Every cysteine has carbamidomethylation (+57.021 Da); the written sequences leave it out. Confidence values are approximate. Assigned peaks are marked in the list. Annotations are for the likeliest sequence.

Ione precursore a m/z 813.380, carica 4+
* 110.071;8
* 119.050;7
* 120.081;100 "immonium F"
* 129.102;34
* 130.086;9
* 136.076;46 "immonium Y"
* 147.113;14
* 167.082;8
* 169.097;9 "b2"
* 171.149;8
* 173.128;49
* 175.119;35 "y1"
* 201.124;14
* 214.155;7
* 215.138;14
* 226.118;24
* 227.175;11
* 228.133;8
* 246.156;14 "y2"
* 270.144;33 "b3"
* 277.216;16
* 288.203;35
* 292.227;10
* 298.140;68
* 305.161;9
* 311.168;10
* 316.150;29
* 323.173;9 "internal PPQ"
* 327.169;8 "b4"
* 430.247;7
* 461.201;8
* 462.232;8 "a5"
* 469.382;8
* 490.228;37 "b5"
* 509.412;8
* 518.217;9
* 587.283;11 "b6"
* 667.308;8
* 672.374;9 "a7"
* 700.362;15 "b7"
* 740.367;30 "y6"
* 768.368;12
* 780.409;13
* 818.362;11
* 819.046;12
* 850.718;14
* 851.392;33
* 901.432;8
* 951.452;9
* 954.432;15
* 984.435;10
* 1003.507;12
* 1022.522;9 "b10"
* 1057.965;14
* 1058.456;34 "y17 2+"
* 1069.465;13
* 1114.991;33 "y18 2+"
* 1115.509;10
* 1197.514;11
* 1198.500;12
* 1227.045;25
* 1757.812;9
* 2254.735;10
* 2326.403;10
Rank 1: PATGYPLPPQIFNESQ(+0.98)YRGDYDAFFEAR
Match confidence: 0.30
Runners-up: PATGYPLPPQIFN(+0.98)ESQYRGDYDAFFEAR [0.30]; PATGYPLPPQIFNESQYRGDYDAFFEAR with an M+1 precursor [0.25]
Measured neutral mass: 3249.491 Da

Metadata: This one is from Homo sapiens. Sample conditions: material: peripheral blood mononuclear cells; treatment: untreated control; extract: cytoplasmic proteins; method: LC-MS/MS, Q Exactive. Protease used: trypsin. Fragmented using HCD.